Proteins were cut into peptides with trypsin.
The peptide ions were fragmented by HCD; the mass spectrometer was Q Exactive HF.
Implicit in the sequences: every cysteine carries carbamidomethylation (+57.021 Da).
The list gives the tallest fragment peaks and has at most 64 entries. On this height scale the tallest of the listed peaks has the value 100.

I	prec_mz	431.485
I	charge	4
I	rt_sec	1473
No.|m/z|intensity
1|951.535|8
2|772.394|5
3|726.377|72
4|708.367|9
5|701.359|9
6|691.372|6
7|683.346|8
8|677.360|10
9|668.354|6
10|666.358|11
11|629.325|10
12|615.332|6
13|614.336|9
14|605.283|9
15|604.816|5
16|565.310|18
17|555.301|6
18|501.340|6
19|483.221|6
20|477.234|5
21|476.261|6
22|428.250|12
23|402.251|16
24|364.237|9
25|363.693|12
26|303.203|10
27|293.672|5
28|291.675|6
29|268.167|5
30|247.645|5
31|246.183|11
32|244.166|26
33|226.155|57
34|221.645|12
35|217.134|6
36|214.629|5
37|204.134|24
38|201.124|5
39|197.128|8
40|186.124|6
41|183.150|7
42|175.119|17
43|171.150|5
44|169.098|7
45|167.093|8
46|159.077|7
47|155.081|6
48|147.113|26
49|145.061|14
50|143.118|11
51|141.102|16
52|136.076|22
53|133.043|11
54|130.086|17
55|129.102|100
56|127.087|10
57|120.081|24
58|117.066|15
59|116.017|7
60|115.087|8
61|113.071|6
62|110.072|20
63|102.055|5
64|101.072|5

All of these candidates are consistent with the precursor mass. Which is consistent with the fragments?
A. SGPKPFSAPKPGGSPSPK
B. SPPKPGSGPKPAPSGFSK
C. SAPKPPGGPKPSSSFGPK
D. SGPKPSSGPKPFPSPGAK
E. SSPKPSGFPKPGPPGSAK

Candidate A.

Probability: 99%
Labelled peaks: {"117.066": "a2", "120.081": "imm F", "129.102": "y1-H2O", "130.086": "y1-NH3", "145.061": "b2", "147.113": "y1", "214.629": "y4^2", "226.155": "y2-H2O", "244.166": "y2", "363.693": "y8^2", "428.250": "y4", "476.261": "y10^2", "483.221": "PGGSPS internal", "555.301": "y12^2", "604.816": "b13^2", "614.336": "b6", "629.325": "y7", "668.354": "y14-H2O^2", "677.360": "y14^2", "683.346": "b7-H2O", "701.359": "b7", "708.367": "y8-H2O", "726.377": "y8", "772.394": "b8", "951.535": "y10"}